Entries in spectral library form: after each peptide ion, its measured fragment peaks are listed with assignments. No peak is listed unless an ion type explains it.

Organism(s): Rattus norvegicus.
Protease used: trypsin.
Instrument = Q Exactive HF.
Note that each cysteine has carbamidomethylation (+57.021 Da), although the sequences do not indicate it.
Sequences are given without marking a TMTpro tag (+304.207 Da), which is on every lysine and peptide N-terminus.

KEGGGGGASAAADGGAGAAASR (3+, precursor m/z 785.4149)
(175.12 m/z, 41) <y1>
(305.21 m/z, 15) <whole tag>
(532.28 m/z, 25) <y6>
(660.34 m/z, 17) <y8>
(717.36 m/z, 328) <y9>
(737.52 m/z, 17) <b1>
(832.39 m/z, 67) <y10>
(866.56 m/z, 22) <b2>
(903.43 m/z, 82) <y11>
(974.46 m/z, 65) <y12>
(1045.50 m/z, 43) <y13>
(1094.65 m/z, 16) <b6>
(1132.53 m/z, 49) <y14>
(1151.67 m/z, 30) <b7>
(1194.71 m/z, 23) <a8>
(1203.57 m/z, 16) <y15>
(1222.70 m/z, 62) <b8>
(1260.59 m/z, 22) <y16>
(1281.74 m/z, 14) <a9>
(1291.73 m/z, 20) <b9-H2O>
(1309.73 m/z, 80) <b9>
(1317.61 m/z, 19) <y17>
(1352.78 m/z, 20) <a10>
(1362.76 m/z, 26) <b10-H2O>
(1374.64 m/z, 15) <y18>
(1380.77 m/z, 102) <b10>
(1431.66 m/z, 20) <y19>
(1451.81 m/z, 89) <b11>
(1488.68 m/z, 68) <y20>
(1522.85 m/z, 37) <b12>
(1617.72 m/z, 54) <y21>
(1637.87 m/z, 90) <b13>
(1694.89 m/z, 15) <b14>
(1751.91 m/z, 26) <b15>
(1822.95 m/z, 15) <b16>
(2354.23 m/z, 999) <p>
Confidence in the match: 99%

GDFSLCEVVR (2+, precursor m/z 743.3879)
(120.08 m/z, 13) <imm F>
(158.09 m/z, 21) <y1-NH3>
(175.12 m/z, 150) <y1>
(257.16 m/z, 24) <y2-NH3>
(274.19 m/z, 20) <y2>
(305.21 m/z, 31) <whole tag>
(362.24 m/z, 12) <b1>
(373.26 m/z, 54) <y3>
(389.15 m/z, 16) <int CEV>
(477.26 m/z, 64) <b2>
(502.30 m/z, 16) <y4>
(624.33 m/z, 25) <b3>
(645.30 m/z, 11) <y5-NH3>
(662.33 m/z, 20) <y5>
(693.35 m/z, 23) <b4-H2O>
(711.36 m/z, 72) <b4>
(734.38 m/z, 15) <p-H2O^2>
(775.41 m/z, 23) <y6>
(796.45 m/z, 13) <a5>
(806.44 m/z, 13) <b5-H2O>
(824.45 m/z, 93) <b5>
(862.44 m/z, 33) <y7>
(984.48 m/z, 32) <b6>
(1009.51 m/z, 334) <y8>
(1085.53 m/z, 16) <a7>
(1107.51 m/z, 16) <y9-NH3>
(1113.52 m/z, 95) <b7>
(1124.54 m/z, 23) <y9>
(1184.59 m/z, 11) <a8>
(1212.59 m/z, 43) <b8>
(1485.77 m/z, 999) <p>
Confidence in the match: 99%

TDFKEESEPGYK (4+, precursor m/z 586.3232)
(120.08 m/z, 321) <imm F>
(136.08 m/z, 380) <imm Y>
(155.08 m/z, 267) <int PG>
(305.21 m/z, 236) <whole tag>
(406.26 m/z, 49) <b1>
(451.32 m/z, 834) <y1>
(521.29 m/z, 446) <b2>
(562.35 m/z, 67) <int KE>
(614.38 m/z, 387) <y2>
(668.36 m/z, 112) <b3>
(671.40 m/z, 787) <y3>
(768.46 m/z, 999) <y4>
(1072.66 m/z, 137) <a4>
(1100.66 m/z, 839) <b4>
(1201.71 m/z, 125) <a5>
(1229.70 m/z, 561) <b5>
(1330.75 m/z, 107) <a6>
(1358.74 m/z, 384) <b6>
(1417.78 m/z, 93) <a7>
(1427.77 m/z, 301) <b7-H2O>
(1445.78 m/z, 286) <b7>
(1546.82 m/z, 242) <a8>
(1556.81 m/z, 88) <b8-H2O>
(1574.82 m/z, 394) <b8>
(1728.90 m/z, 50) <b10>
Confidence in the match: 99%

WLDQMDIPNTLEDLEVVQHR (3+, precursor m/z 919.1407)
(110.07 m/z, 38) <imm H>
(175.12 m/z, 104) <y1>
(212.10 m/z, 125) <int PN>
(244.09 m/z, 52) <int DQ>
(295.14 m/z, 75) <int PNT-H2O>
(312.18 m/z, 54) <y2>
(313.15 m/z, 139) <int PNT>
(440.24 m/z, 73) <y3>
(463.30 m/z, 30) <a1>
(491.29 m/z, 188) <b1>
(539.30 m/z, 104) <y4>
(576.38 m/z, 34) <a2>
(604.38 m/z, 228) <b2>
(638.37 m/z, 138) <y5>
(670.30 m/z, 56) <int PNTLED>
(719.40 m/z, 326) <b3>
(766.89 m/z, 31) <y13-NH3^2>
(767.42 m/z, 172) <y6>
(847.46 m/z, 302) <b4>
(880.50 m/z, 239) <y7>
(978.50 m/z, 90) <b5>
(995.53 m/z, 229) <y8>
(1093.53 m/z, 999) <b6>
(1106.56 m/z, 57) <y9-H2O>
(1124.57 m/z, 348) <y9>
(1178.62 m/z, 69) <a7>
(1206.61 m/z, 353) <b7>
(1220.62 m/z, 29) <y10-NH3>
(1237.65 m/z, 177) <y10>
(1320.69 m/z, 30) <y11-H2O>
(1338.70 m/z, 134) <y11>
(1435.72 m/z, 37) <y12-NH3>
(1452.74 m/z, 109) <y12>
(1532.78 m/z, 93) <y13-NH3>
(1549.80 m/z, 512) <y13>
Confidence in the match: 99%